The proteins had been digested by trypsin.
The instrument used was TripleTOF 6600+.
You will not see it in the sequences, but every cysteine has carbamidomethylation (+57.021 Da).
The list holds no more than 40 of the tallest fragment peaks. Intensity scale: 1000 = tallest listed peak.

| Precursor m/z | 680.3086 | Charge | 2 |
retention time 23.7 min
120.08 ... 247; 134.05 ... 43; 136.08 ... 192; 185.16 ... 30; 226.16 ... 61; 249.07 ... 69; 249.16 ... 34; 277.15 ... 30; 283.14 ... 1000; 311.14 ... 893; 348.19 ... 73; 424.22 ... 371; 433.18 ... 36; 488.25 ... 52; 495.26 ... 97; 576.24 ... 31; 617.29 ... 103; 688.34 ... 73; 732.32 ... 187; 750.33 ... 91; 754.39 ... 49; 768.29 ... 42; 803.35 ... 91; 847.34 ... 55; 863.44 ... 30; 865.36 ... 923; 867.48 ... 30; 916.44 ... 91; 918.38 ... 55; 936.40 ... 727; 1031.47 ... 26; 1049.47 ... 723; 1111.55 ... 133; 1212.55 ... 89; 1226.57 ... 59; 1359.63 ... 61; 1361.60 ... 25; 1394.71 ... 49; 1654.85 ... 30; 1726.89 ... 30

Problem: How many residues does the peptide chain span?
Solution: Peptide length = 11 residues.

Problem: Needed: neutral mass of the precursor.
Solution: Neutral mass = 2 × (m/z − 1.00728) = 1358.603 Da.

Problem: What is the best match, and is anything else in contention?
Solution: FYLAPKFDEDD
Reliability: 0.99

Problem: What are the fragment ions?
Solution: 120.08 is immonium F, 134.05 is y_1, 136.08 is immonium Y, 226.16 is internal PK, 249.07 is y_2, 249.16 is internal YL-CO, 277.15 is internal YL, 283.14 is a_2, 311.14 is b_2, 348.19 is internal YLA, 424.22 is b_3, 433.18 is y_7++, 488.25 is internal PKFD, 495.26 is b_4, 617.29 is internal PKFDE, 732.32 is internal PKFDED, 768.29 is y_6, 847.34 is y_7-H2O, 865.36 is y_7, 867.48 is b_7, 918.38 is y_8-H2O, 936.40 is y_8, 1031.47 is y_9-H2O, 1049.47 is y_9, 1111.55 is b_9, 1212.55 is y_10, 1226.57 is b_10

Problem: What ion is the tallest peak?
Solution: You are looking at a_2 at m/z 283.14, which corresponds to the first 2 residues (FY), charge 1+, minus CO.